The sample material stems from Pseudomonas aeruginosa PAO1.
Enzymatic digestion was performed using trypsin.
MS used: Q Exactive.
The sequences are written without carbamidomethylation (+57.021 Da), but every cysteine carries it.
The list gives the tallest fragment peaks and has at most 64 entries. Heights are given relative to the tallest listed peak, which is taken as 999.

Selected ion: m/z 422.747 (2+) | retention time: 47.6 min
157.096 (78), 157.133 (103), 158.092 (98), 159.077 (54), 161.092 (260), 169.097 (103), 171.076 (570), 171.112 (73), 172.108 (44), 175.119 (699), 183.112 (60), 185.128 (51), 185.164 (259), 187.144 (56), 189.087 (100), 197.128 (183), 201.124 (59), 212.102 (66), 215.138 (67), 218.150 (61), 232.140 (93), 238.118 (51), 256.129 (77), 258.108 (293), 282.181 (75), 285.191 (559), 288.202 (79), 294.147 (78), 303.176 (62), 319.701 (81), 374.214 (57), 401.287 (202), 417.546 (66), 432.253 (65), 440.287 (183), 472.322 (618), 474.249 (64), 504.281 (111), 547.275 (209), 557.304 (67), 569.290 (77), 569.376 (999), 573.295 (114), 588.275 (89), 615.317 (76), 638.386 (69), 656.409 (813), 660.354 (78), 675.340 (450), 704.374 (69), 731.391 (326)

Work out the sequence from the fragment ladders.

The precursor at m/z 422.747 with charge 2+ has a neutral mass of 843.479 Da.

The y series is read from the C-terminus and starts from water plus a proton (19.018):
y1 175.119: +156.101 = R
y2 288.202: +113.083 = L/I
y3 401.287: +113.085 = L/I
y4 472.322: +71.035 = A
y5 569.376: +97.054 = P
y6 656.409: +87.033 = S
Mass difference, last y ion to MH+: 188.08 = a mass that would fit G + M, or S + T

That gives <188.08>SPALLR; these steps do not settle the rest. I and L are not distinguished.

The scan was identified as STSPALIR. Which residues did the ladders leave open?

188.08 = ST (calculated 188.080)
The whole peptide comes to 843.481 Da, against 843.479 measured.

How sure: very strong, 99%
Annotation:
157.133 internal AL-CO
158.092 y1-NH3+
161.092 a2+
169.097 internal PA
171.076 b2-H2O+
175.119 y1+
185.128 internal AL
189.087 b2+
238.118 internal SPA-H2O
256.129 internal SPA
258.108 b3-H2O+
282.181 internal PAL
285.191 y5++
288.202 y2+
319.701 y6-H2O++
401.287 y3+
472.322 y4+
569.376 y5+
656.409 y6+